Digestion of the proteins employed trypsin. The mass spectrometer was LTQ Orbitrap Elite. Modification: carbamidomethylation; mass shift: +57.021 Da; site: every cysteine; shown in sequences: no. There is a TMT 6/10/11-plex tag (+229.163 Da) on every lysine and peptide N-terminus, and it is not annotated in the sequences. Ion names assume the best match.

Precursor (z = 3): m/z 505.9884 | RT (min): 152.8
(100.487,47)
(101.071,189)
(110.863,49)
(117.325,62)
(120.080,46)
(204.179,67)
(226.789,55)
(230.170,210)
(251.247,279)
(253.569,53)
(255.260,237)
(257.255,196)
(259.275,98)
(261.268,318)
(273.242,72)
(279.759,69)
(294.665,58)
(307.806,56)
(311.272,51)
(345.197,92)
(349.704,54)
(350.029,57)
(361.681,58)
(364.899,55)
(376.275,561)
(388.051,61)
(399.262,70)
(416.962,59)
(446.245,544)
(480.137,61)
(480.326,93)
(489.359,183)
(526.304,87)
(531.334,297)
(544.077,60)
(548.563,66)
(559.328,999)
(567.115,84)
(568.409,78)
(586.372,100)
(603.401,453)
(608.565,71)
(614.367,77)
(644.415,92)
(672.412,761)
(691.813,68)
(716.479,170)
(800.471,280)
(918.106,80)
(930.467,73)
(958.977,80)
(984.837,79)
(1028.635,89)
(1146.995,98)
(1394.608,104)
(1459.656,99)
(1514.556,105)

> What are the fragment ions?
- 101.071: imm. Q
- 230.170: tag ion
- 345.197: b1+
- 376.275: y1+
- 446.245: b2+
- 489.359: y2+
- 531.334: a3+
- 559.328: b3+
- 586.372: y3-NH3+
- 603.401: y3+
- 644.415: a4+
- 672.412: b4+
- 716.479: y4+
- 800.471: b5+

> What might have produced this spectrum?
DTILQLNLK (prob. 99%)